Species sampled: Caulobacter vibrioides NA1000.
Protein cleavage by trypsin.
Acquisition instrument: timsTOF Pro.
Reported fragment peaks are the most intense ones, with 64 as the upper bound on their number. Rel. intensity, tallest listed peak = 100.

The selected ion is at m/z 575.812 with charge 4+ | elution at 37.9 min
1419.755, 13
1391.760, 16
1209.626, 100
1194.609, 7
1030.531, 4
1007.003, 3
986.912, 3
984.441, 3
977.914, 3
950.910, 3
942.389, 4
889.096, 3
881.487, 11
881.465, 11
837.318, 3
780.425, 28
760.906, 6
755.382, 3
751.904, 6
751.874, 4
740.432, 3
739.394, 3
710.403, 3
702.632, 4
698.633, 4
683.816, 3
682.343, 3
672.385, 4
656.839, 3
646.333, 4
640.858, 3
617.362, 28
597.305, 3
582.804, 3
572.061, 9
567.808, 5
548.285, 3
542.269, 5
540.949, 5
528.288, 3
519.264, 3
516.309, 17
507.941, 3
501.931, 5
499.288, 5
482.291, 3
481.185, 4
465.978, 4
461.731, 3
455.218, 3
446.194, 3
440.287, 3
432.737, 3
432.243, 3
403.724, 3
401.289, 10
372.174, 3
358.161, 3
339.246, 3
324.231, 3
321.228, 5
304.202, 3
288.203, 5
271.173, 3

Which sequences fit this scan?
KPILEDQDRNPLTYTDLIR [confident, 99%]

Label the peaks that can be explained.
288.203 y2, 401.289 y3, 516.309 y4, 617.362 y5, 780.425 y6, 881.465 y7, 339.246 b3, 548.285 b9^2+, 1209.626 b10, 1419.755 b12, 760.906 b13^2+, 1007.003 b17^2+, 271.173 y2-NH3, 499.288 y4-NH3, 432.243 y7-H2O^2+, 672.385 y11-H2O^2+, 321.228 b3-H2O, 403.724 b7-H2O^2+, 461.731 b8-NH3^2+, 751.904 b13-H2O^2+, 1391.760 a12, 324.231 PIL internal, 358.161 LED internal

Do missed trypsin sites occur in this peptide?
Missed after R9; count 1.